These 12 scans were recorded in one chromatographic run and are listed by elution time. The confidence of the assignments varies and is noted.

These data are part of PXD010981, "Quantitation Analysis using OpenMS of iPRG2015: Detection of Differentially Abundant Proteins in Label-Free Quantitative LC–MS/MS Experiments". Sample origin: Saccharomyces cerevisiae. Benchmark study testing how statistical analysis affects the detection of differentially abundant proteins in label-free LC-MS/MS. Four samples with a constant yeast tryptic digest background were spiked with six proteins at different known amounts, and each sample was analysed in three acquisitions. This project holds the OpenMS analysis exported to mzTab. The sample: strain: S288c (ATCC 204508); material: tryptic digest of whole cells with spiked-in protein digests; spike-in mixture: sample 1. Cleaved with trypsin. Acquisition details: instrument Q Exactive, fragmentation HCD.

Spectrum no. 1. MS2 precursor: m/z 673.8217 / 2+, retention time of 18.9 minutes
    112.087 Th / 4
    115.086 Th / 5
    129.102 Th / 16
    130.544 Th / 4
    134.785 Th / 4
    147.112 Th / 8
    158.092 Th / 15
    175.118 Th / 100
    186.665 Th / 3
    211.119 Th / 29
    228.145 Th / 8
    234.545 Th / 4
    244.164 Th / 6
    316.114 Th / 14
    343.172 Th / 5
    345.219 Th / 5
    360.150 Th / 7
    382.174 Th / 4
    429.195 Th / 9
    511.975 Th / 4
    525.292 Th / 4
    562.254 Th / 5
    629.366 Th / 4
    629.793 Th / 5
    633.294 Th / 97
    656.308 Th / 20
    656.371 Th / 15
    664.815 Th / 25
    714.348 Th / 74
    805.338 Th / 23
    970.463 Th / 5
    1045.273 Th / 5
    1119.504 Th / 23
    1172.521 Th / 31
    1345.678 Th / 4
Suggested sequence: ARGGSLGDAGGASDR
Certainty: 90%
Modified residues: none
Precursor error: -3.4 ppm
Cleavages seen: 6 of 14
Peak annotations:
immonium R-NH3	112.087
y1-NH3	158.092
y1	175.118
b2-NH3	211.119
b2	228.145
y3-NH3	360.150
y6	562.254
y14-NH3++	629.793
y7	633.294
prec-H2O++	664.815
b8	714.348
y9	805.338
b12	970.463
y13	1119.504
b14	1172.521

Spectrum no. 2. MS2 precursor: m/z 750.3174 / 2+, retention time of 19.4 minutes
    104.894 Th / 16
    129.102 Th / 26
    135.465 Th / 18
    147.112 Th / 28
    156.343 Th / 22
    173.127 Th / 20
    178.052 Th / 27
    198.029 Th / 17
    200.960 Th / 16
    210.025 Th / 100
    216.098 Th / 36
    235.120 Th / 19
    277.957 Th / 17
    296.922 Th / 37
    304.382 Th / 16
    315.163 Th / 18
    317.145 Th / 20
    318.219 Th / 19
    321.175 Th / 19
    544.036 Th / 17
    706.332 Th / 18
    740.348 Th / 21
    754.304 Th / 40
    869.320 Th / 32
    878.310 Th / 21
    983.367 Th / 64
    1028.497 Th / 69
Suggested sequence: LSTNTNDSC[Carbamidomethyl]ADSSK
Certainty: 90%
Modified residues: carbamidomethylation on C9
Precursor error: -0.2 ppm
Cleavages seen: 5 of 13
Peak annotations:
y1-H2O	129.102
y1	147.112
a2	173.127
internal TNT	317.145
y3	321.175
y7	754.304
y8	869.320
y9	983.367

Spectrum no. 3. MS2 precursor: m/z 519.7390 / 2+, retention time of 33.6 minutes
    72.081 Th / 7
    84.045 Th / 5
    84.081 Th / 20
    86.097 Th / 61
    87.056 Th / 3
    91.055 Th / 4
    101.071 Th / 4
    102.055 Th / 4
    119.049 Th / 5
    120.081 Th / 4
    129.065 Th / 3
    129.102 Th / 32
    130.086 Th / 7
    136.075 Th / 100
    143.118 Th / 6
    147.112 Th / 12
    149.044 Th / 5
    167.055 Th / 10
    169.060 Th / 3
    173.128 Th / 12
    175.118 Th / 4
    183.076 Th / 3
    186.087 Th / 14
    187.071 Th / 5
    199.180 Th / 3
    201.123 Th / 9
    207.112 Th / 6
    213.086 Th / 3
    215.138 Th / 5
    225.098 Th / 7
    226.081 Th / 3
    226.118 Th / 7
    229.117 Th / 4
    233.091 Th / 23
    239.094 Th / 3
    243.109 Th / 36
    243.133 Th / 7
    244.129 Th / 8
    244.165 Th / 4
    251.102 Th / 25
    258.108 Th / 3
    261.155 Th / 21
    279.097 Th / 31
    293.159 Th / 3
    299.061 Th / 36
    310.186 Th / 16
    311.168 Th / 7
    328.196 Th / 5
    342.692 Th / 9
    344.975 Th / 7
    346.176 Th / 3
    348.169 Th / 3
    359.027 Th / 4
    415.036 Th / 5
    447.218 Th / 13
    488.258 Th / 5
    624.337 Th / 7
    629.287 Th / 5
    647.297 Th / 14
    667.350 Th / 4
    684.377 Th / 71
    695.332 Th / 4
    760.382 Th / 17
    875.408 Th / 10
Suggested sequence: YDLEAGENK
Certainty: 99%
Modified residues: none
Precursor error: -3.0 ppm
Cleavages seen: 6 of 8
Peak annotations:
immonium E-H2O	84.045
immonium K-NH3	84.081
immonium L/I	86.097
immonium N	87.056
internal AG-CO	101.071
immonium E	102.055
internal AG	129.065
y1-H2O	129.102
y1-NH3	130.086
immonium Y	136.075
y1	147.112
internal GE-H2O	169.060
internal GE	187.071
internal DL-CO	201.123
internal LE-CO	215.138
internal DL	229.117
internal LE	243.133
y2-NH3	244.129
a2	251.102
internal EAG	258.108
y2	261.155
b2	279.097
y4	447.218
y6-H2O	629.287
y6	647.297
y7	760.382
y8	875.408

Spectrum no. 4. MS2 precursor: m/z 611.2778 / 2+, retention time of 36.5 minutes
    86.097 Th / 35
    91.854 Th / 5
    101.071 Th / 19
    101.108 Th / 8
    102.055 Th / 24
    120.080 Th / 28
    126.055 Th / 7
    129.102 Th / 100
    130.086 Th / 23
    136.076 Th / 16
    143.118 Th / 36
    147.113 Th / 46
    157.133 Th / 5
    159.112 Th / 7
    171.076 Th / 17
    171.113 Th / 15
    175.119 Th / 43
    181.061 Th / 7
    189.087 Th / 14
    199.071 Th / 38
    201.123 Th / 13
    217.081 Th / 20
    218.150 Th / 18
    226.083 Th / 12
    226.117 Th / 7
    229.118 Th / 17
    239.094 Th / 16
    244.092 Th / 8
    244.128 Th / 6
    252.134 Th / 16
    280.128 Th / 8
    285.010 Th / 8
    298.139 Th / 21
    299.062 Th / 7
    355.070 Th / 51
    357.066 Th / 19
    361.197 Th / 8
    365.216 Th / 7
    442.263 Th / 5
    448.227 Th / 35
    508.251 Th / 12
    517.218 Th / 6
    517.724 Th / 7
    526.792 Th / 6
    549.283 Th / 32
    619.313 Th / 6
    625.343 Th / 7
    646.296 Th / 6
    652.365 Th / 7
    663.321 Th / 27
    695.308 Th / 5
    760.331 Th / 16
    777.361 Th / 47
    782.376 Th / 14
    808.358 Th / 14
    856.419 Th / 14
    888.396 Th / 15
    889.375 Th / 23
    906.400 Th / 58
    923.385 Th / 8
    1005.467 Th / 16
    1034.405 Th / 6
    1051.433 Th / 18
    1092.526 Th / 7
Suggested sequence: ESVENNTSWR
Certainty: 99%
Modified residues: none
Precursor error: -0.9 ppm
Cleavages seen: 9 of 9
Peak annotations:
a1	102.055
y1	175.119
a2	189.087
b2-H2O	199.071
b2	217.081
b3-H2O	298.139
y2	361.197
y3	448.227
y4	549.283
y5-NH3	646.296
y5	663.321
y6-NH3	760.331
y6	777.361
y7-H2O	888.396
y7-NH3	889.375
y7	906.400
y8	1005.467
y9	1092.526

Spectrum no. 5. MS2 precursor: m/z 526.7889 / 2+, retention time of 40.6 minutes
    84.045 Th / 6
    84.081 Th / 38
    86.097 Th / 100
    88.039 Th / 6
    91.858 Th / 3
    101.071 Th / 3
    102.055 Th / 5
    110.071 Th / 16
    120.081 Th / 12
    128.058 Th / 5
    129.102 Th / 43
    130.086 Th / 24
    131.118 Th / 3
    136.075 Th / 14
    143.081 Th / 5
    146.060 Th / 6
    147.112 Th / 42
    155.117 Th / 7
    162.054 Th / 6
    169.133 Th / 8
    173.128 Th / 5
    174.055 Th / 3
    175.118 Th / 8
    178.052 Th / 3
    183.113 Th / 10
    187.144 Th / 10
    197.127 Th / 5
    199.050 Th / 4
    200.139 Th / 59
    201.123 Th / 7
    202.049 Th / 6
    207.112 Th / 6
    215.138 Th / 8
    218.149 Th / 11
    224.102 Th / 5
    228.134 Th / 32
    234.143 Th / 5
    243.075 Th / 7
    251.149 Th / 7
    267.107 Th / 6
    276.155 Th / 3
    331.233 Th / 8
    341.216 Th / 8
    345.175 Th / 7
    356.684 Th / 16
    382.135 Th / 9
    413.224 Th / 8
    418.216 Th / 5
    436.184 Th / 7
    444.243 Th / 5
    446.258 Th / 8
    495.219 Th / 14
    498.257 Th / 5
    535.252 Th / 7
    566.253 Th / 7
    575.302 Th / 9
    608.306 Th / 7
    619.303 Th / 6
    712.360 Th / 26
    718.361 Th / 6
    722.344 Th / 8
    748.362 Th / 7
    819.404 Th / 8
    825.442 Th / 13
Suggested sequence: NLIHEDIAK
Certainty: 99%
Modified residues: none
Precursor error: -2.8 ppm
Cleavages seen: 7 of 8
Peak annotations:
immonium E-H2O	84.045
immonium K-NH3	84.081
immonium L/I	86.097
immonium D	88.039
immonium E	102.055
immonium H	110.071
y1-H2O	129.102
y1-NH3	130.086
y1	147.112
a2	200.139
y2-NH3	201.123
y2	218.149
b2	228.134
internal IH	251.149
internal HE	267.107
y3	331.233
b3	341.216
y6++	356.684
internal HED	382.135
y7++	413.224
b7++	418.216
y4	446.258
internal IHED	495.219
y5	575.302
y6	712.360
b6	722.344
y7	825.442

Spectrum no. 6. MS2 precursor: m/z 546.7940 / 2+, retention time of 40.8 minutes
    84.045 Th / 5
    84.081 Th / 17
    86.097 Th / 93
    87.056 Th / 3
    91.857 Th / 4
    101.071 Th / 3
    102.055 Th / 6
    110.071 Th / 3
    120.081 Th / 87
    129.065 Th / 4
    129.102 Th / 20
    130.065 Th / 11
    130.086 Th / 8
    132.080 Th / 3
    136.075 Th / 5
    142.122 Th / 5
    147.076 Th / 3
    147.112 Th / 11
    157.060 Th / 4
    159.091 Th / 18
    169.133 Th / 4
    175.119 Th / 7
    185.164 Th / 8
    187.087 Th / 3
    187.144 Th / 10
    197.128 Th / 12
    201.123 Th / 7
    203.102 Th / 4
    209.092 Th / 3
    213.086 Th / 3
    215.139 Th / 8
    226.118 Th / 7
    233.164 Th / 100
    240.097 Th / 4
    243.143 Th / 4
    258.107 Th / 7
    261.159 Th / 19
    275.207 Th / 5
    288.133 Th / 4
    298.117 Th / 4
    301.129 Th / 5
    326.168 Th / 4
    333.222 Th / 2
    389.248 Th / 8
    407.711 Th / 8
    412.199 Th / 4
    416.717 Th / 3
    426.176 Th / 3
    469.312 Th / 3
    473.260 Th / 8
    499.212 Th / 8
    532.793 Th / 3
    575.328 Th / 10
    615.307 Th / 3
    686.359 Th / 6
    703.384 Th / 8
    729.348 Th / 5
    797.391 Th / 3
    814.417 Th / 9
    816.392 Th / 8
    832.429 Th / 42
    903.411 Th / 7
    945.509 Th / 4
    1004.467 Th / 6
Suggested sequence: FIEQWNKK
Certainty: 99%
Modified residues: none
Precursor error: -2.7 ppm
Cleavages seen: 7 of 7
Peak annotations:
immonium E-H2O	84.045
immonium K-NH3	84.081
immonium L/I	86.097
immonium N	87.056
immonium Q	101.071
immonium E	102.055
immonium F	120.081
y1-H2O	129.102
y1-NH3	130.086
y1	147.112
immonium W	159.091
a2	233.164
internal EQ-H2O	240.097
internal NK	243.143
internal EQ	258.107
b2	261.159
y2	275.207
internal WN	301.129
y3	389.248
y6-H2O++	407.711
y6++	416.717
y7++	473.260
y4	575.328
y5-NH3	686.359
y5	703.384
y6-H2O	814.417
y6	832.429
y7	945.509

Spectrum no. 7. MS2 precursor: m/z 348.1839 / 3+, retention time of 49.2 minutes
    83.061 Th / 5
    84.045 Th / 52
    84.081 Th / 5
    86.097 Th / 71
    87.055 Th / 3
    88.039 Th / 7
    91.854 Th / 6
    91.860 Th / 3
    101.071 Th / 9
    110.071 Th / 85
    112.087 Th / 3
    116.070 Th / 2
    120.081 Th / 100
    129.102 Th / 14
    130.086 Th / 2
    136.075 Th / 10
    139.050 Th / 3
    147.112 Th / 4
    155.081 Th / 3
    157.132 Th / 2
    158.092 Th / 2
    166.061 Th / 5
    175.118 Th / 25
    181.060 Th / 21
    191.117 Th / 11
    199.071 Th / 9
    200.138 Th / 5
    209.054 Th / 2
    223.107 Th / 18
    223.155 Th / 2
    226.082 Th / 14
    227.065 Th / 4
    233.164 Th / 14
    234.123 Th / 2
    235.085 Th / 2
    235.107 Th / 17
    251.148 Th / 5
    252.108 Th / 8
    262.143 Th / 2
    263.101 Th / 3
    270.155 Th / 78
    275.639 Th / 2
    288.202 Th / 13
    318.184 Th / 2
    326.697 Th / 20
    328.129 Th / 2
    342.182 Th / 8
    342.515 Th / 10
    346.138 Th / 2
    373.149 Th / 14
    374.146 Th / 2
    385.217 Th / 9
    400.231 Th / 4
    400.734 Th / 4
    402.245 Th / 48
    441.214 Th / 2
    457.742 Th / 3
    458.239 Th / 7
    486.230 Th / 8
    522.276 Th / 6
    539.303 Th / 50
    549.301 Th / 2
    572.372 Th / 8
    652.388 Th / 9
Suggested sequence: QDFIHNLR
Certainty: 99%
Modified residues: none
Precursor error: -5.5 ppm
Cleavages seen: 7 of 7
Peak annotations:
immonium Q-NH3	84.045
immonium L/I	86.097
immonium N	87.055
immonium D	88.039
a1	101.071
immonium H	110.071
immonium R-NH3	112.087
immonium F	120.081
y1-NH3	158.092
y1	175.118
internal IH-CO	223.155
b2-H2O	226.082
b2-NH3	227.065
internal DF-CO	235.107
internal IH	251.148
internal HN	252.108
internal DF	263.101
y4++	270.155
y2	288.202
y5-NH3++	318.184
y5++	326.697
prec-H2O+++	342.182
prec-H2O+++ M+1	342.515
b3-H2O	373.149
y3-NH3	385.217
y6++	400.231
y6++ M+1	400.734
y3	402.245
y7++	457.742
b4-H2O	486.230
y4-NH3	522.276
y4	539.303
y5	652.388

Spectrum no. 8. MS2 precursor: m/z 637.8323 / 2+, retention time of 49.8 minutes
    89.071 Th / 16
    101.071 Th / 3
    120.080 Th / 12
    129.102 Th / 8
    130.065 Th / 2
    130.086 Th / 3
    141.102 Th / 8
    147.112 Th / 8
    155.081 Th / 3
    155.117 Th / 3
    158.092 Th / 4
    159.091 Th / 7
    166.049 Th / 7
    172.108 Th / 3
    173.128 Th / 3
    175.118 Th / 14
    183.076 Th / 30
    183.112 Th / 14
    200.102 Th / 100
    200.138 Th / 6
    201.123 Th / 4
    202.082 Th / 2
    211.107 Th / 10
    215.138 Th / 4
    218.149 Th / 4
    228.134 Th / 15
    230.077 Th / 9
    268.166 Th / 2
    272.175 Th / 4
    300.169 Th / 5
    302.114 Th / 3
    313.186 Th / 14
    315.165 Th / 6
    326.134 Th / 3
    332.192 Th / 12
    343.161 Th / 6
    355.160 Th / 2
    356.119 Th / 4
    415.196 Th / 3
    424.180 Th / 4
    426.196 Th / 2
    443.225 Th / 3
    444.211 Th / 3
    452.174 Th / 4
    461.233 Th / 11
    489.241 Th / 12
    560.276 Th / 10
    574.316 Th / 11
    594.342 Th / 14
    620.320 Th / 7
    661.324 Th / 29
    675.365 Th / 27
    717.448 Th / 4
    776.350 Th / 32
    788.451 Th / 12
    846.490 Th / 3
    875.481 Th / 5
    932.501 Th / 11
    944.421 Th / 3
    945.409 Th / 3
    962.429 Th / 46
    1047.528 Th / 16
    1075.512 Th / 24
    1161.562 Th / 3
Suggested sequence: LNDGSITLENAK
Certainty: 99%
Modified residues: none
Precursor error: -1.1 ppm
Cleavages seen: 11 of 11
Peak annotations:
y1-H2O	129.102
y1-NH3	130.086
y1	147.112
a2	200.138
y2-NH3	201.123
b2-NH3	211.107
y2	218.149
b2	228.134
a3	315.165
b3-NH3	326.134
y3	332.192
b3	343.161
y4-H2O	443.225
y4-NH3	444.211
y4	461.233
y5	574.316
y6	675.365
y7	788.451
y8	875.481
y9	932.501
y10	1047.528
y11	1161.562

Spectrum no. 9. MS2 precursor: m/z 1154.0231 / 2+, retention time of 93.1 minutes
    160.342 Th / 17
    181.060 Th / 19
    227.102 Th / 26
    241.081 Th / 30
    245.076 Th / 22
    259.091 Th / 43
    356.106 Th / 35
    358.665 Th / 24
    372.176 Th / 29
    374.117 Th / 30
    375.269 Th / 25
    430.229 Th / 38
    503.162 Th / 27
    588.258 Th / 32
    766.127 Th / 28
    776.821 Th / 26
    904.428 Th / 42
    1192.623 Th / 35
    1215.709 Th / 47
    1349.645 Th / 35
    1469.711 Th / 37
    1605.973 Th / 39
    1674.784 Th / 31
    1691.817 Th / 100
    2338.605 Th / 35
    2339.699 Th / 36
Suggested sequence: EDEEIPEVFDSLAEDNTVQK
Certainty: 90%
Modified residues: none
Precursor error: -5.3 ppm
Cleavages seen: 5 of 19
Peak annotations:
b2	245.076
b3-H2O	356.106
internal EEI	372.176
b3	374.117
b4	503.162
y8	904.428
y12-NH3	1349.645
y15-NH3	1674.784
y15	1691.817

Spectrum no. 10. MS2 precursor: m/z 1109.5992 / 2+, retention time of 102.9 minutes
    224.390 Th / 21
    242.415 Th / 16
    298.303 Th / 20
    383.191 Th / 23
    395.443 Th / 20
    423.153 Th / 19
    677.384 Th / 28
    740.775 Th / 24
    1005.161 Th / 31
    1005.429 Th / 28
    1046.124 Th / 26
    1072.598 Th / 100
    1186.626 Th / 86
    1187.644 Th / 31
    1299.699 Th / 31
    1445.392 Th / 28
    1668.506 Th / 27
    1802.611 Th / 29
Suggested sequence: EEGIYTILINPNIATIQTSK
Certainty: 60%
Not ruled out: none of these 40%
Peak annotations:
y6	677.384
y10	1072.598
y11	1186.626

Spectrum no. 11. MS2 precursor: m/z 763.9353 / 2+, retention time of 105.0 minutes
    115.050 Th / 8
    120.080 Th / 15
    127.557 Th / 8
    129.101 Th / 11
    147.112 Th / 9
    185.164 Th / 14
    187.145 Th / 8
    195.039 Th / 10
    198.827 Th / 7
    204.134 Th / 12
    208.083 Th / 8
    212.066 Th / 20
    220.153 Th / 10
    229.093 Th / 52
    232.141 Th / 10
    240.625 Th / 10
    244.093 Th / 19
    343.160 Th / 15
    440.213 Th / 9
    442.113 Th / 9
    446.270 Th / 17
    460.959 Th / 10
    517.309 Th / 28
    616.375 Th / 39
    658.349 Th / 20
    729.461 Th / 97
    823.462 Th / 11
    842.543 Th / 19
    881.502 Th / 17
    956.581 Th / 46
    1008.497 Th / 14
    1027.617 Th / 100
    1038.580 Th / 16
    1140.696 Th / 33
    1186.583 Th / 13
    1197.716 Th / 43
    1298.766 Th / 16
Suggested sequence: NNTGLANILVATLGR
Certainty: 99%
Modified residues: none
Precursor error: -1.0 ppm
Cleavages seen: 11 of 14
Peak annotations:
b2-NH3	212.066
b2	229.093
y2	232.141
y4	446.270
y5	517.309
y6	616.375
y7	729.461
y8	842.543
y9	956.581
y10	1027.617
y11	1140.696
y12	1197.716
y13	1298.766

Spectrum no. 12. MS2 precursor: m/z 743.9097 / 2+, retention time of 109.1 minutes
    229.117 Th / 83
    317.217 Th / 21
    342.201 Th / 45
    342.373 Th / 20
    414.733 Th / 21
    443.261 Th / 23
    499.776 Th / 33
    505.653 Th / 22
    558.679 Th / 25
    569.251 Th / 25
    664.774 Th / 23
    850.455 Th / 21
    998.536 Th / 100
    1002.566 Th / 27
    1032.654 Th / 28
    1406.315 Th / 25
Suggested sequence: LDLFPEDLNILGK
Certainty: 90%
Modified residues: none
Precursor error: -2.0 ppm
Cleavages seen: 4 of 12
Peak annotations:
b2	229.117
y3	317.217
b3	342.201
y9++	499.776
internal PEDLN	569.251